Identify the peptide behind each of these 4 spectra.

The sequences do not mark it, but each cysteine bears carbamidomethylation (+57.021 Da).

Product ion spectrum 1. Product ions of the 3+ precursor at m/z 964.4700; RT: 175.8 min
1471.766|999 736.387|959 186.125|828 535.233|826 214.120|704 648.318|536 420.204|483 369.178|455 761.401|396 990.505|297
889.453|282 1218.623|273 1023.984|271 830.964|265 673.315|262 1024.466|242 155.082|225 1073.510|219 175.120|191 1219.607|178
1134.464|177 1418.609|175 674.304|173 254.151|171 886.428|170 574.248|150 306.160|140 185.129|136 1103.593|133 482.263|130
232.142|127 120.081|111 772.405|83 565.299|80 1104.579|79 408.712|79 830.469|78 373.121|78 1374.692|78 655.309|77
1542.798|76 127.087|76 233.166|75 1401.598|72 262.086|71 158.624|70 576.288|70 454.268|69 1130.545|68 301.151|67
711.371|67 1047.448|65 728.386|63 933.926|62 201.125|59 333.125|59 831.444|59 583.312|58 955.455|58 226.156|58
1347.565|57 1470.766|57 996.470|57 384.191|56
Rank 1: QGSSGGEVTVEMNAAPGTDLTKLLNDMR (0.90)
Mass error: +2.8 ppm
Neutral mass: 2890.388 Da
Order taken from the database: Q1-A15, P16-K22, N25-D26
Labelled peaks:
175.12: y1
306.16: y2
535.23: y4
648.32: y5
728.39: y13-H2O++
761.40: y6
1401.60: b15-NH3
1418.61: b15

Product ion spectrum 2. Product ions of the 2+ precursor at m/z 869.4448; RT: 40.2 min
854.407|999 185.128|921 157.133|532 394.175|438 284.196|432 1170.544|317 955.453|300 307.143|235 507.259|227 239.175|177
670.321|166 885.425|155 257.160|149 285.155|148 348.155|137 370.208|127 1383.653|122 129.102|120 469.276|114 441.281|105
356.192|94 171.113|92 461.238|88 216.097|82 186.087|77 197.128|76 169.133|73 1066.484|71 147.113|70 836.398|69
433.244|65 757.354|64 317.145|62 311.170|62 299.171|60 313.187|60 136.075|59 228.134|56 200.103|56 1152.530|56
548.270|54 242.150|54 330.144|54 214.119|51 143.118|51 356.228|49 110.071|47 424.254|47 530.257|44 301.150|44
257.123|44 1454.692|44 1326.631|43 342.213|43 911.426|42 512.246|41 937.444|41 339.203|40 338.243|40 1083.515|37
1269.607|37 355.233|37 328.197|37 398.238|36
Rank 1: ALVAGGVSQTPSYLSCK (0.99)
Mass error: -1.0 ppm
Neutral mass: 1736.875 Da
Order taken from the database: A1-L2
Labelled peaks:
129.10: y1-H2O
136.08: imm. Y
143.12: VA-CO internal
147.11: y1
157.13: a2
171.11: VA internal
185.13: b2
186.09: AGG internal
214.12: GGV internal
216.10: SQ internal
228.13: VAG internal
284.20: b3
285.16: VAGG internal
301.15: GGVS internal
307.14: y2
317.15: SQT internal
330.14: PSY-H2O internal
348.16: PSY internal
355.23: b4
394.18: y3
441.28: a6
461.24: PSYL internal
469.28: b6
507.26: y4
548.27: PSYLS internal
670.32: y5
757.35: y6
836.40: y7-H2O
854.41: y7
937.44: y8-H2O
955.45: y8
1066.48: y9-NH3
1083.52: y9
1152.53: y10-H2O
1170.54: y10
1269.61: y11
1326.63: y12
1383.65: y13
1454.69: y14

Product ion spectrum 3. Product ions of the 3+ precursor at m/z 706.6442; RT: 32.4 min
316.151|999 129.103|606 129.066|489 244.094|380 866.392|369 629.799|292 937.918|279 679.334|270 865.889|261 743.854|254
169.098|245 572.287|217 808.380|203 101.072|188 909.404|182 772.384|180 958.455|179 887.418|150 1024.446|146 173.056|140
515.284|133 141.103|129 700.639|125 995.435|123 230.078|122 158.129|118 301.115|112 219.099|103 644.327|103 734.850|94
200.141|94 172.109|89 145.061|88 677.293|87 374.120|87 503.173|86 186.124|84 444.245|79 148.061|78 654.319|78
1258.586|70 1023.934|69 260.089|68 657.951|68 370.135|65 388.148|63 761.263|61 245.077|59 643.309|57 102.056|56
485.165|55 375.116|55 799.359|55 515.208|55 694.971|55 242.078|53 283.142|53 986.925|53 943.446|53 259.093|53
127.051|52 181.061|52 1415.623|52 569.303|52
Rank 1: AGDGSDEEVDGKADGAEAKPAE (0.99)
Mass error: +3.5 ppm
Neutral mass: 2116.911 Da
Order taken from the database: G11-K12, G15-A16
Labelled peaks:
101.07: a2
102.06: imm. E
127.05: GS-H2O internal
129.07: b2
141.10: PA-CO internal
145.06: GS internal
148.06: y1
158.13: GK-CO internal
169.10: PA internal
173.06: GD internal
186.12: GK internal
200.14: KA internal
219.10: y2
230.08: GDG internal
242.08: DGS-H2O internal
244.09: b3
245.08: DE internal
259.09: EE internal
260.09: DGS internal
301.12: b4
316.15: y3
370.14: b5-H2O
374.12: DEE internal
375.12: DGSD internal
388.15: b5
444.25: y4
485.17: b6-H2O
503.17: b6
515.28: y5
572.29: y12++
629.80: y13++
644.33: y6
679.33: y14++
700.64: prec-H2O+++
734.85: y15-H2O++
743.85: y15++
761.26: b8
772.38: y8
808.38: y16++
865.89: y17++
866.39: y17++ iso1
887.42: y9
909.40: y18++
937.92: y19++
958.46: y10
986.93: y20-NH3++
995.44: y20++
1023.93: y21++
1258.59: y13

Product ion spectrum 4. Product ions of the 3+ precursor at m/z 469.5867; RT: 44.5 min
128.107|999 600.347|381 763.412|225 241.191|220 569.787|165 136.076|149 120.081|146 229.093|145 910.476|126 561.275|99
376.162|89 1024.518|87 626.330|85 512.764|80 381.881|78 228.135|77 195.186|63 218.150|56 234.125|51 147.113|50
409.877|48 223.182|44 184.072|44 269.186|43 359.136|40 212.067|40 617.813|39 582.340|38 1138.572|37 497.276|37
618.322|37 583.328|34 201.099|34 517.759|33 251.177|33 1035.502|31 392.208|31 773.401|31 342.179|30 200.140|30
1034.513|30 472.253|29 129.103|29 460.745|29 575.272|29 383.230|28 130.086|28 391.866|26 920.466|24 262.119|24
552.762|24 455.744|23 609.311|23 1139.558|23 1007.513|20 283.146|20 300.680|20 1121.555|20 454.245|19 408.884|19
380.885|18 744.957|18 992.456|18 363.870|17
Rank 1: (ac)-LLNNFYPREAK (0.99)
Mass error: +2.0 ppm
Neutral mass: 1405.738 Da
Order taken from the database: P7-E9
Labelled peaks:
120.08: imm. F
128.11: a1
129.10: y1-H2O
130.09: y1-NH3
136.08: imm. Y
147.11: y1
200.14: y2-H2O
201.10: NN-CO internal
218.15: y2
228.14: LN internal
229.09: NN internal
234.13: NF-CO internal
241.19: a2
251.18: b2-H2O
262.12: NF internal
269.19: b2
300.68: y5++
342.18: y8+++
376.16: NNF internal
383.23: b3
454.25: PREA internal
455.74: y7++
497.28: b4
512.76: y8++
561.28: y9-NH3++
569.79: y9++
582.34: y5-H2O
583.33: y5-NH3
600.35: y5
617.81: y10-NH3++
626.33: y10++
763.41: y6
910.48: y7
1024.52: y8
1138.57: y9

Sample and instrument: The sample under study is from Homo sapiens. Fragmentation method: HCD.